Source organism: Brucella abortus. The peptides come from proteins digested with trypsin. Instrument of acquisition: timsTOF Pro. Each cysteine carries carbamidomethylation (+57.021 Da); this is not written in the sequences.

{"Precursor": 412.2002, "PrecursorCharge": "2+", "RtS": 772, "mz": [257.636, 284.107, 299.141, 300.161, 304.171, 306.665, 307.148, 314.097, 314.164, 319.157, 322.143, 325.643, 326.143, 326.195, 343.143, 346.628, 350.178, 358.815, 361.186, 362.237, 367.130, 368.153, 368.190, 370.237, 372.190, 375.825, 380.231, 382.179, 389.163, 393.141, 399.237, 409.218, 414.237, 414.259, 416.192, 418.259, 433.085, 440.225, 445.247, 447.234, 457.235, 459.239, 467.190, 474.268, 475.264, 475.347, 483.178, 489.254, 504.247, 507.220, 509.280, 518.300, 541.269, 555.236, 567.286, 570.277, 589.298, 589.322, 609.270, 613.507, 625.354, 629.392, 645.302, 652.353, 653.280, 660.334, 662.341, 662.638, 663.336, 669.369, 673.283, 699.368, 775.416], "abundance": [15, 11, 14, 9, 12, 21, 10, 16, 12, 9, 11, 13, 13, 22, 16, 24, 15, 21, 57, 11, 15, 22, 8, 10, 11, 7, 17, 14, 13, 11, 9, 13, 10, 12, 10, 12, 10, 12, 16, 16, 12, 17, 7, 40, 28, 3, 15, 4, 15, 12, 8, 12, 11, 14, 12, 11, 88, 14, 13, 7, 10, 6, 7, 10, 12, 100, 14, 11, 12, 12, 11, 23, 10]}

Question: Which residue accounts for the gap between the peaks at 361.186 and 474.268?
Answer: Observed difference: 113.082. Matching residue: leucine or isoleucine (L/I). Residue mass: 113.084.

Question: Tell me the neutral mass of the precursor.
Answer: Multiplying (m/z − 1.00728) by 2 gives a neutral mass of 822.386 Da.

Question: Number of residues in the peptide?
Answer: The peptide has 7 residues.

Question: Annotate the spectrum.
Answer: y3 (361.186), y4 (474.268), y5 (589.298), y6 (660.334), y4-17 (457.235), a3 (322.143)

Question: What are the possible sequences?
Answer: YADIGER
ID confidence: 0.98

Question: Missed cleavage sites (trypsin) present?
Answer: No missed cleavages.

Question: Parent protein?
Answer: Antibiotic acetyltransferase (BruAb1_1410, Q57C94), residues 49 to 55.